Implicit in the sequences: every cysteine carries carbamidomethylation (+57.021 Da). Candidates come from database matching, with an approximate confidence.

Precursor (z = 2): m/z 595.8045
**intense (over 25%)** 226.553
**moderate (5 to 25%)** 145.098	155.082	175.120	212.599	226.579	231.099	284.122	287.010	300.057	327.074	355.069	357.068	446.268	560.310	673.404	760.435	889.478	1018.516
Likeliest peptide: ATEESLNTAVR (prob. 0.99)
Elemental formula: C48H83N15O20
Error: +0.5 ppm
Share of listed intensity explained: 49%
Bonds covered: 7 of 10
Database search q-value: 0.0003
Residues the ladder does not order: A1-T2, T8-V10
Annotation: y1 = 175.120; y4 = 446.268; y5 = 560.310; y6 = 673.404; y7 = 760.435; y8 = 889.478; y9 = 1018.516; b2-H2O = 155.082; b3-H2O = 284.122; a2 = 145.098; internal TE = 231.099

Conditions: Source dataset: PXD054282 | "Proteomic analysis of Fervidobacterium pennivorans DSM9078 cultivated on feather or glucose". Source organism: Fervidobacterium pennivorans DSM 9078. Conditions of this sample: strain: DSM 9078; genome: CP003260. Proteins were cut into peptides with trypsin. Instrument of acquisition: Orbitrap Exploris 480.